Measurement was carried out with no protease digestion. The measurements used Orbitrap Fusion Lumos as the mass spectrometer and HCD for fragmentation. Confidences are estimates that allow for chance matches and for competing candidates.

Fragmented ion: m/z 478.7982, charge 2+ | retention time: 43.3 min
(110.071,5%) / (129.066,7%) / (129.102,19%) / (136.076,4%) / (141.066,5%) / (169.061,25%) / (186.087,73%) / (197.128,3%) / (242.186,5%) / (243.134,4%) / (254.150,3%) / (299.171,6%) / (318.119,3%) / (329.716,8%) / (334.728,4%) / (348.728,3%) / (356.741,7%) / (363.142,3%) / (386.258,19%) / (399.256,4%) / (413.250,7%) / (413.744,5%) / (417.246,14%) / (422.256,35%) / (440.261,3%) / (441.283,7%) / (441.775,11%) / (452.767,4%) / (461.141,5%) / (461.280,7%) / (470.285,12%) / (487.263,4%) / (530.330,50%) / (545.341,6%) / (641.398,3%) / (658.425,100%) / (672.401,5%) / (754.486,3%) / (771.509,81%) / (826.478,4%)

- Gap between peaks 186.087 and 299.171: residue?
  The gap equals 113.084 and corresponds to leucine or isoleucine (L/I), which has a residue mass of 113.084.

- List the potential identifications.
  GQIKLREI
Estimated probability: 99%

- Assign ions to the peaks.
  658.43 (y5) | 771.51 (y6) | 186.09 (b2) | 530.33 (y4) | 169.06 (b2-NH3) | 386.26 (y6 2+) | 417.25 (y3) | 470.29 (p-NH3 2+) | 441.78 (y7-NH3 2+) | 329.72 (y5 2+) | 441.28 (y7-H2O 2+) | 413.25 (b7 2+) | 299.17 (b3) | 242.19 (internal-IK) | 243.13 (y2-H2O) | 348.73 (b6 2+) | 641.40 (y5-NH3) | 754.49 (y6-NH3)

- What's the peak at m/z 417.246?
  mz=417.246; ion=y3; description=the last 3 residues (REI), charge 1+

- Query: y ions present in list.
  y3, y4, y5 and y6.

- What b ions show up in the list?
  b2, b3, b6 and b7.